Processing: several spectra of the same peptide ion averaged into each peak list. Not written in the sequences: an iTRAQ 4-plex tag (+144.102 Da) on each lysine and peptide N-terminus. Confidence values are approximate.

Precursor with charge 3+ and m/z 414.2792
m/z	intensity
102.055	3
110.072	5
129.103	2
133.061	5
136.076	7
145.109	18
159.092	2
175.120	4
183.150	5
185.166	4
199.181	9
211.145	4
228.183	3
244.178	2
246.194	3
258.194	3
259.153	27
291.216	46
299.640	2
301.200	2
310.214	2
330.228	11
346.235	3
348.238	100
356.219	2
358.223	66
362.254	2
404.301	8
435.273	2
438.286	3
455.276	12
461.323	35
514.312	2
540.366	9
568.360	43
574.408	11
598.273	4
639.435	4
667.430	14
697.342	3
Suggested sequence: NVPIVLIGK (0.99)
Modifications: only the fixed ones
Molecular formula: C53[13C]6H105N13[15N]2O13
Theoretical neutral mass: 1239.8158 Da
Matched intensity: 82%
Backbone bonds with an ion: 8 of 8
Fragment ions:
y1: 291.216
y2: 348.238
y3: 461.323
y4: 574.408
b1: 259.153
b2: 358.223
b3: 455.276
b4: 568.360
b5: 667.430
a2: 330.228
a4: 540.366
a5: 639.435
internal-PI-CO: 183.150
internal-PI: 211.145
internal-VPI: 310.214
tag ion: 145.109

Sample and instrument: Material from Plasmodium falciparum was analysed. The method of fragmentation was HCD.